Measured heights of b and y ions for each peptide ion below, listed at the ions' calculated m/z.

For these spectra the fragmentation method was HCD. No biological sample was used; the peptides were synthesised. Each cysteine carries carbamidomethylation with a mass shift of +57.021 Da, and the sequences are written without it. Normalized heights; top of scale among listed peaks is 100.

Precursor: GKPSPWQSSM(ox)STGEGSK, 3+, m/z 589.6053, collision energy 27
147.11 7 y1
186.12 97 b2
234.14 4 y2
283.18 4 b3
289.64 4 y6^2
291.17 18 y3
327.17 12 b6^2
333.16 4 y7^2
370.21 20 b4
391.20 14 b7^2
406.68 13 y8^2
420.21 5 y4
434.72 6 b8^2
450.19 16 y9^2
467.26 7 b5
477.23 32 y5
478.24 9 b9^2
493.71 15 y10^2
551.75 7 b10^2
557.74 7 y11^2
578.28 34 y6
595.27 3 b11^2
650.78 6 y12^2
653.34 23 b6
665.31 100 y7
699.30 55 y13^2
738.82 2 b14^2
742.82 9 y14^2
781.40 22 b7
791.35 83 y15^2
812.35 44 y8
868.43 10 b8
899.38 38 y9
955.46 11 b9
986.41 67 y10
1114.47 11 y11
1397.60 2 y13